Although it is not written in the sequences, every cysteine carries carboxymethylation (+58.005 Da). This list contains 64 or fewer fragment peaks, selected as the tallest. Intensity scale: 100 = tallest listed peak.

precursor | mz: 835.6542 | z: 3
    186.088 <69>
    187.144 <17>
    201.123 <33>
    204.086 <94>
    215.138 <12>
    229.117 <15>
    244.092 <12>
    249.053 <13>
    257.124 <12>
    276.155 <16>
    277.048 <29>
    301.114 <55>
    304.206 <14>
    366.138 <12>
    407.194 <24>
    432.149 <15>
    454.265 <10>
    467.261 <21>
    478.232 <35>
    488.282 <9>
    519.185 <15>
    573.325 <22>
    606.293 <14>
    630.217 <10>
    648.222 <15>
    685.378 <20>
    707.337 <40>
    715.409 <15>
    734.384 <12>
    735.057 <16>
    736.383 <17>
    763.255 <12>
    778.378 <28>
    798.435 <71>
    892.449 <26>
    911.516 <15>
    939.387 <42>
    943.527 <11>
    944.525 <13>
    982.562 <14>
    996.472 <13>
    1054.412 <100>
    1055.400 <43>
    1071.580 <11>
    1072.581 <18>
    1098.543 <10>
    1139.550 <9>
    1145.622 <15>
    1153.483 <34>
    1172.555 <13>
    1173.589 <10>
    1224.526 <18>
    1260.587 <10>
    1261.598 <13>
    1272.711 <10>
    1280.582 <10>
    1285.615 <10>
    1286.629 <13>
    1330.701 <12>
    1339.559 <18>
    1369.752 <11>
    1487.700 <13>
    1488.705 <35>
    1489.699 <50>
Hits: {"NADMSEDM(ox)QQDAVDCATQAMEK": "99%"}
Chemical formula: C95H153N27O44S4 | Monoisotopic mass: 2503.9448 Da | Mass error: -1.6 ppm | Matched intensity: 39% | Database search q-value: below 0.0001 | Source protein: Dynein light chain 2, cytoplasmic (Dynll2, Q9D0M5) | Location: 10-31 | Taxon: Mus musculus | Neutral mass: 2503.941 Da
Explained peaks:
ion	m/z
b2	186.088
y2	276.155
b3	301.114
y3	407.194
b4	432.149
y4	478.232
b5	519.185
y5	606.293
b6-18	630.217
b6	648.222
y6	707.337
b7	763.255
y7	778.378
y8	939.387
y9	1054.412
y10	1153.483
y11	1224.526
y12	1339.559

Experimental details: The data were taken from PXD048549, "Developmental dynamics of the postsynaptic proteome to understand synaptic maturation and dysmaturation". Species listed for the study: Callithrix jacchus and Mus musculus. Sample details: health: normal; time: adult; extract: postsynaptic density fraction. enzyme=trypsin. MS instrument: Q Exactive HF-X | fragmentation: HCD.